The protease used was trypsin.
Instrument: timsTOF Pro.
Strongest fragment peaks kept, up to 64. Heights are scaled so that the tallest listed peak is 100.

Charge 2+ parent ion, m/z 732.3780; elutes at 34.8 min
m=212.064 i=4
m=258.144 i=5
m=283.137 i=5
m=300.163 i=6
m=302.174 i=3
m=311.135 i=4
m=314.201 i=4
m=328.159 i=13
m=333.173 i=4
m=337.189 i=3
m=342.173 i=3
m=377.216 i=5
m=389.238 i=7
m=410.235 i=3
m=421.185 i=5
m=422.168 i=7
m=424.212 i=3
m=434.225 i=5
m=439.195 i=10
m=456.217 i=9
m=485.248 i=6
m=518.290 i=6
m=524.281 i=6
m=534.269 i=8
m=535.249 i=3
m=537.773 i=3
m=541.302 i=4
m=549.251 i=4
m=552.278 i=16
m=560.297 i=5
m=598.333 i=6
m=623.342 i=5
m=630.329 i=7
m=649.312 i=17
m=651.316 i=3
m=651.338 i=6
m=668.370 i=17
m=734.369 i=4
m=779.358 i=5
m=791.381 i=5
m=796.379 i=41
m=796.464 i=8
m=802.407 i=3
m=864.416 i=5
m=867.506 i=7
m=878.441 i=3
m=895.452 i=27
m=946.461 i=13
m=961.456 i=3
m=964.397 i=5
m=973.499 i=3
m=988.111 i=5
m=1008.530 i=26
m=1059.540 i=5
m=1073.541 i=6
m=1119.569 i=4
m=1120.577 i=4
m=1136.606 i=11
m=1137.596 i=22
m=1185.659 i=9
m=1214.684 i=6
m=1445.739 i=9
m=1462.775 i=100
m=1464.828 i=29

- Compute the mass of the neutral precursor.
  1462.741 Da, calculated as (m/z − 1.00728) × 2.

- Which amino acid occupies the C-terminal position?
  That is lysine (K).

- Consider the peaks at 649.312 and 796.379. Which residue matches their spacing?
  Observed 147.067, residue mass 147.068, matched to phenylalanine (F).

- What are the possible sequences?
  1. NGGVQLVFNTTEGK: almost certain

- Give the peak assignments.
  {"212.064": "b3-NH3", "300.163": "a4", "311.135": "b4-NH3", "328.159": "b4", "333.173": "y3", "342.173": "int GGVQ", "434.225": "y4", "439.195": "b5-NH3", "456.217": "b5", "552.278": "b6-NH3", "649.312": "y6", "651.338": "b7-NH3", "668.370": "b7", "779.358": "y7-NH3", "796.379": "y7", "895.452": "y8", "1008.530": "y9", "1119.569": "y10-NH3", "1120.577": "y10-NH3 isotope"}

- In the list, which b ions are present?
  b4, b5 and b7.

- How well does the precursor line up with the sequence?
  theoretical_mz=732.3781; error=-0.1 ppm.